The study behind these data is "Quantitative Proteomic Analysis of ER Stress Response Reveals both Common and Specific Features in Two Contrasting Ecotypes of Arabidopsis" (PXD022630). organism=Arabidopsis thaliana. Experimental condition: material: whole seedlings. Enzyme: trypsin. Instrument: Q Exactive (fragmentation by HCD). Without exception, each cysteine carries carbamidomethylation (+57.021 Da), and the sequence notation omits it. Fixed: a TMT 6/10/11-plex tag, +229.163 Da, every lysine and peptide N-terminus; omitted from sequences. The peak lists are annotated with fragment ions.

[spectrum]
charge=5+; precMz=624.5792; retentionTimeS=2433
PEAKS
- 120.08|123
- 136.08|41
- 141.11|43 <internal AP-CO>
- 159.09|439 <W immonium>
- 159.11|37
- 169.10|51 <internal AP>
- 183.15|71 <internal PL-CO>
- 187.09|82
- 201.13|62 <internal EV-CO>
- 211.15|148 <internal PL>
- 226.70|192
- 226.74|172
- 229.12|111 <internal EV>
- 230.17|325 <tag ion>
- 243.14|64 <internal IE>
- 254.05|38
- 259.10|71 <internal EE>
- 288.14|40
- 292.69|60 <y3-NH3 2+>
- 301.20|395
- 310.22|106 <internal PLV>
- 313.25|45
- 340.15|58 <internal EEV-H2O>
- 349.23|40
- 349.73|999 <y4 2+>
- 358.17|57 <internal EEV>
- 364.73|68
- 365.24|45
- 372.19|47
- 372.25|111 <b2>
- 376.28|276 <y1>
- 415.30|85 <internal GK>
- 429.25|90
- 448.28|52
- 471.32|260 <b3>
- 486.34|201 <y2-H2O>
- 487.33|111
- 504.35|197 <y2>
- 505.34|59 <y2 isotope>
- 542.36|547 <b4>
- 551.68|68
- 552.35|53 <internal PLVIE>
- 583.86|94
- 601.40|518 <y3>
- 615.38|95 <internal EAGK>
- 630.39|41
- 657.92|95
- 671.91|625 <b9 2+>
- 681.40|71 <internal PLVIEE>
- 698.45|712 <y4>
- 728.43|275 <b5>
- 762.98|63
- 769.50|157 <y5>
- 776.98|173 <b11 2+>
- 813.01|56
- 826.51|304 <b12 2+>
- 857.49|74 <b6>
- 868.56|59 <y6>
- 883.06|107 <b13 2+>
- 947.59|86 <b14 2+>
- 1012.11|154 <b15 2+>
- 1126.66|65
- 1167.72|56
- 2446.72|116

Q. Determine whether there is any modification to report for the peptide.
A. No, there is none to report.

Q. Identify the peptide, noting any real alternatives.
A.
* AAVAWEAGKPLVIEEVEVAPPQK - 0.99

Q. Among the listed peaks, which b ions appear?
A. b2, b3, b4, b5, b6, b9, b11, b12, b13, b14 and b15.

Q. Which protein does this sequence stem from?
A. Alcohol dehydrogenase class-P (ADH1, P06525), residues 12 to 34 (not unique: other genes encoding it, 2).